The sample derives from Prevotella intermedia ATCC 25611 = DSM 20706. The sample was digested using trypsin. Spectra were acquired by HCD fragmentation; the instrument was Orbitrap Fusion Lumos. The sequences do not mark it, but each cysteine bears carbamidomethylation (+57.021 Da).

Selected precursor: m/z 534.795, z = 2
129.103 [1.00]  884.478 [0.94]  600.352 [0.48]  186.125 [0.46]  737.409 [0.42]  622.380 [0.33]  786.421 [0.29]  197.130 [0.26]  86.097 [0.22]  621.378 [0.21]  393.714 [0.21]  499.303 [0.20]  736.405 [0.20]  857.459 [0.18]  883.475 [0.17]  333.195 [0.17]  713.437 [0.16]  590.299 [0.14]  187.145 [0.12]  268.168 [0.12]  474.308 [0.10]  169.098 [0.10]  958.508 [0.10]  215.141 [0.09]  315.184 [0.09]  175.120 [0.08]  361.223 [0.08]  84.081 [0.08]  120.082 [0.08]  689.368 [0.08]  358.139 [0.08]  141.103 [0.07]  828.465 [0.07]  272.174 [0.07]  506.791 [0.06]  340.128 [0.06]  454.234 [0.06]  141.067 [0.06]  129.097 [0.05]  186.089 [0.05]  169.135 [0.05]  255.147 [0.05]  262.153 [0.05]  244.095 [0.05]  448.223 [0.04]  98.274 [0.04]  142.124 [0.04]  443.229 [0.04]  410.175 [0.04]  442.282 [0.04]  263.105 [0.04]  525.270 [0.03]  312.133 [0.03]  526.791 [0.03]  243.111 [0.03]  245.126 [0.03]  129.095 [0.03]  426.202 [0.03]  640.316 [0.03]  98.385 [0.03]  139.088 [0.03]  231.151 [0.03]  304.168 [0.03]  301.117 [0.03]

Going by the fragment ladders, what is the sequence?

In neutral form, the 2+ precursor at m/z 534.795 has a mass of 1067.575 Da.

y ladder as read from the C-terminus, with water plus a proton (19.018) as the base:
y1 175.120: +156.102 = R
y2 262.153: +87.033 = S
y3 361.223: +99.070 = V
y4 474.308: +113.085 = L/I
y5 621.378: +147.070 = F
y6 736.405: +115.027 = D
y7 883.475: +147.070 = F
Whole peptide (MH+) minus the last y ion: 185.11 = maybe G + K; order not shown

b series, read from the N-terminus, beginning at a proton (1.007):
b2 186.125: +185.118 = maybe G + K; order not shown
b3 333.195: +147.070 = F
b4 448.223: +115.028 = D

The steps fix <185.118>FDFLVSR, where a mass stands for residues that they leave open. Read L as L or I.

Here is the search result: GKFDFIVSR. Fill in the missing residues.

GK weighs 185.116, for the gap of 185.118.
Total: 1067.576 Da calculated, 1067.575 Da from the precursor.

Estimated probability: 0.99
Fragment assignments: 186.125 (b2) | 86.097 (immonium L/I) | 621.378 (y5) | 736.405 (y6) | 883.475 (y7) | 333.195 (b3) | 474.308 (y4) | 169.098 (b2-17) | 315.184 (b3-18) | 175.120 (y1) | 361.223 (y3) | 84.081 (immonium K-17) | 120.082 (immonium F) | 262.153 (y2) | 448.223 (b4) | 410.175 (internal-FDF) | 245.126 (y2-17)